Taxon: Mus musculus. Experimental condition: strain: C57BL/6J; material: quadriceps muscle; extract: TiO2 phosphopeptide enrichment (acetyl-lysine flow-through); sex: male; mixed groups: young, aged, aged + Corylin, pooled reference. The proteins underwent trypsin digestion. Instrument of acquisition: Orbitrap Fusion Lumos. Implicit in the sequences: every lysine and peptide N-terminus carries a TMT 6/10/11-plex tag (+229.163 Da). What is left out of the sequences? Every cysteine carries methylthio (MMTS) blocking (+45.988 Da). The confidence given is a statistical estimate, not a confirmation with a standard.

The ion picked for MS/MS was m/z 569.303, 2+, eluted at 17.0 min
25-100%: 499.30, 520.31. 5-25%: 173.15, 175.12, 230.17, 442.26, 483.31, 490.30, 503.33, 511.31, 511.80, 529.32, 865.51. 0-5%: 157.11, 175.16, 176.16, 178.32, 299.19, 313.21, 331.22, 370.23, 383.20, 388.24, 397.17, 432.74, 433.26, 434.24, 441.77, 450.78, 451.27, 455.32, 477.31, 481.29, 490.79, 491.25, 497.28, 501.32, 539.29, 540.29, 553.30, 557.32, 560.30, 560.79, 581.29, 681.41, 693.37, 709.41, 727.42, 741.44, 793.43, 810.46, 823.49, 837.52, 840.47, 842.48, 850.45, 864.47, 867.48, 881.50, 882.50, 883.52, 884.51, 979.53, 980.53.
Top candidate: S(ph)AIPERR
Confidence: very strong, 98%
Modified residues: phosphorylation on S1
Calculated monoisotopic mass: 1136.5906 Da
Intensity explained: 49%
Precursor neutral mass: 1136.591 Da
Order not fixed by the main ion series: A2-I3, P4-E5
What each peak is: 157.11 y(1)-H2O | 175.12 y(1) | 230.17 intact tag | 313.21 y(2)-H2O | 331.22 y(2) | 370.23 b(2)-H3PO4 | 383.20 internal-PER | 397.17 b(1) | 433.26 b(6)-H3PO4^2 | 483.31 b(3)-H3PO4 | 520.31 parent-H3PO4^2 | 540.29 y(4)-NH3 | 553.30 a(3) | 557.32 y(4) | 560.30 parent-H2O^2 | 560.79 parent-NH3^2 | 581.29 b(3) | 709.41 b(5)-H3PO4 | 741.44 y(6) | 865.51 b(6)-H3PO4